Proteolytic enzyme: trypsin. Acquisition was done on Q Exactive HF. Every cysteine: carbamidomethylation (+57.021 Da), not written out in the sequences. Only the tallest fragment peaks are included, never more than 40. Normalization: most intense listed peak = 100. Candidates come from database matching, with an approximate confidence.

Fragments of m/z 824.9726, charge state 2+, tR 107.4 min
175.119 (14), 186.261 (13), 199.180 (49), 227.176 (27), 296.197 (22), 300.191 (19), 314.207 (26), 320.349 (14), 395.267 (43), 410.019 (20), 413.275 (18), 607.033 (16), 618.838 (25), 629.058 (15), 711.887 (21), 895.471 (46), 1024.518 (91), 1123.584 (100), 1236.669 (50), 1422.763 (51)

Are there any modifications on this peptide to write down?
Negative.

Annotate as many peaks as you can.
y1 +R 175.119
y8 895.471
y9 +E 1024.518
y10 +V 1123.584
y11 +I 1236.669
y11^2+ 618.838
y13 +SV 1422.763
y13^2+ 711.887
b2 +II 227.176
b3 +S 314.207
b4 +V 413.275
b3-18 296.197
b4-18 395.267
a2 199.180
internal ISV 300.191

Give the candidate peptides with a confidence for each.
IISVIVENEHGVLAR
Confidence in the match: 99%

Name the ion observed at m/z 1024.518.
m/z 1024.518 is y9: the last 9 residues (ENEHGVLAR), charge 1+.

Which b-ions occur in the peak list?
b2, b3 and b4.

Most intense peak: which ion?
At m/z 1123.584: y10, corresponding to the last 10 residues (VENEHGVLAR), charge 1+.